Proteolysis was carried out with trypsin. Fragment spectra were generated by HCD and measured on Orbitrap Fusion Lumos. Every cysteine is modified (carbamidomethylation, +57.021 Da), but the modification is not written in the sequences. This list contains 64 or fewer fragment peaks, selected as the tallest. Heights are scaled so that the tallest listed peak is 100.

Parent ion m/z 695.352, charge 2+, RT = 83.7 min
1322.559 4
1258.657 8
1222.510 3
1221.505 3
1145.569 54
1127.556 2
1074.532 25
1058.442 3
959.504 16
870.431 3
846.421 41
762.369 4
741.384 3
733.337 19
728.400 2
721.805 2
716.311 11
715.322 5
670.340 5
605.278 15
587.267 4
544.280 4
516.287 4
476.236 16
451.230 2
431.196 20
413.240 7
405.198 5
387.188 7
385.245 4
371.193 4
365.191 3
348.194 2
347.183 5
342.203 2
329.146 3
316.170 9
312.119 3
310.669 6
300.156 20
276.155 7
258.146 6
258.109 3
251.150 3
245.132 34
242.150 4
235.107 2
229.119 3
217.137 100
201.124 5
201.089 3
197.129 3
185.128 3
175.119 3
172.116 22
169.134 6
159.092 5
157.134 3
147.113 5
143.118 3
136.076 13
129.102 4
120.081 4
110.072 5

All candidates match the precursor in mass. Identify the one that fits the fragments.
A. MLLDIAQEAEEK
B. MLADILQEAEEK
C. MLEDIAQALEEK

Answer B: MLADILQEAEEK.

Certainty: confident, 99%
Assignments: y1-H2O = 129.102, y1 = 147.113, int. LA-CO = 157.134, int. LA = 185.128, int. EA = 201.089, int. DI-CO = 201.124, a2 = 217.137, int. DI = 229.119, int. LQ = 242.150, b2 = 245.132, int. QE = 258.109, y2-H2O = 258.146, y2 = 276.155, int. LAD = 300.156, b3 = 316.170, int. QEA = 329.146, int. DIL = 342.203, int. LQE = 371.193, y3-H2O = 387.188, y3 = 405.198, int. LADI = 413.240, b4 = 431.196, y4 = 476.236, a5 = 516.287, b5 = 544.280, y5-H2O = 587.267, y5 = 605.278, y6-H2O = 715.322, y6-NH3 = 716.311, y6 = 733.337, y7 = 846.421, y8 = 959.504, y9 = 1074.532, y10-H2O = 1127.556, y10 = 1145.569, y11 = 1258.657